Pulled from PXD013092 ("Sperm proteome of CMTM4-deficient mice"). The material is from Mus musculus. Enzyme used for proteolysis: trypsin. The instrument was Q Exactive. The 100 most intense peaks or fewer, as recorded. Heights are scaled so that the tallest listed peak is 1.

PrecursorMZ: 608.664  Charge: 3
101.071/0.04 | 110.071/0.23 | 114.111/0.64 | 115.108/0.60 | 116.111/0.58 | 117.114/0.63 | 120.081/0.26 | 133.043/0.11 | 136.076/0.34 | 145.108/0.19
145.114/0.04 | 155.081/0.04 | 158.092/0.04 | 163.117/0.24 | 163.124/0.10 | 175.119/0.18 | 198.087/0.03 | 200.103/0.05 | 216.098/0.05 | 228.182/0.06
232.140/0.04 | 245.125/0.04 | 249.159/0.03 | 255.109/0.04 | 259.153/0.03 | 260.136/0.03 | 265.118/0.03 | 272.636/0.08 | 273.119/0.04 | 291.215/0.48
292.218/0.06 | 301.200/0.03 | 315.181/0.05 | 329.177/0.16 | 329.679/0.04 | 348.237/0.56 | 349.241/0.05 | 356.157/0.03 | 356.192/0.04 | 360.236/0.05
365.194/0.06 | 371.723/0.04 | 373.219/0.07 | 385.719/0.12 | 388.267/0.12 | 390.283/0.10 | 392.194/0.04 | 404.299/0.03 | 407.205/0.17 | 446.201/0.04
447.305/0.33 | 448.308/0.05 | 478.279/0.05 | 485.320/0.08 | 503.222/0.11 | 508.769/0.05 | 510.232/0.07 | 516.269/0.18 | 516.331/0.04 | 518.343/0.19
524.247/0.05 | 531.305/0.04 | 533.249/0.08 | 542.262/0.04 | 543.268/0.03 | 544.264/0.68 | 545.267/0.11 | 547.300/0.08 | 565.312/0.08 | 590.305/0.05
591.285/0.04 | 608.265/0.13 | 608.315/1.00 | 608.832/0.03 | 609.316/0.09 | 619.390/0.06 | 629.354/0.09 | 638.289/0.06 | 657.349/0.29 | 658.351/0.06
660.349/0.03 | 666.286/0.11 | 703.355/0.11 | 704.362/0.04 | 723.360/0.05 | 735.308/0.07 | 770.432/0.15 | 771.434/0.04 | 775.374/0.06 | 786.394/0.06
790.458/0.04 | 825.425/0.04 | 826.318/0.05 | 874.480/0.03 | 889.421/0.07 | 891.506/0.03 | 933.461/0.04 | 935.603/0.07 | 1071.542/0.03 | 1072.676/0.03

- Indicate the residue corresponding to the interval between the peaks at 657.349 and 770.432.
  Gap of 113.083 observed, consistent with residue mass 113.084 for leucine or isoleucine (L/I).

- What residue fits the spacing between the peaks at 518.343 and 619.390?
  The gap equals 101.047 and corresponds to threonine (T), which has a residue mass of 101.048.

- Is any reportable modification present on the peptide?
  Modified: yes (an iTRAQ 4-plex tag on the N-terminus and an iTRAQ 4-plex tag on K14).

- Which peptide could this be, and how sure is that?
  - [iTRAQ4plex]-FDHILYTGNTAVGK[iTRAQ4plex]: good

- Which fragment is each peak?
  H immonium (110.071), reporter ion (114.111), reporter ion (115.108), reporter ion (116.111), reporter ion (117.114), F immonium (120.081), Y immonium (136.076), whole tag (145.108), NT-H2O internal (198.087), NT internal (216.098), TGN-H2O internal (255.109), YT internal (265.118), b3^2 (272.636), TGN internal (273.119), y1 (291.215), y1 iso1 (292.218), b4^2 (329.177), b4^2 iso1 (329.679), y2 (348.237), y2 iso1 (349.241), b5^2 (385.719), b2 (407.205), y3 (447.305), y3 iso1 (448.308), b7-H2O^2 (508.769), a3 (516.269), y4 (518.343), b3 (544.264), b3 iso1 (545.267), y5 (619.390), a4 (629.354), b4 (657.349), b4 iso1 (658.351), b5 (770.432), b5 iso1 (771.434), y7 (790.458), y8-NH3 (874.480), y8 (891.506)

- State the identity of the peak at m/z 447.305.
  Ion y3 is the peak at m/z 447.305: the last 3 residues (VGK), charge 1+.

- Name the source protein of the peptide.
  Aldehyde dehydrogenase family 3 member A2 (Aldh3a2, P47740), residues 178 to 191; number of other genes with the same peptide: 2.

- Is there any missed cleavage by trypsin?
  No.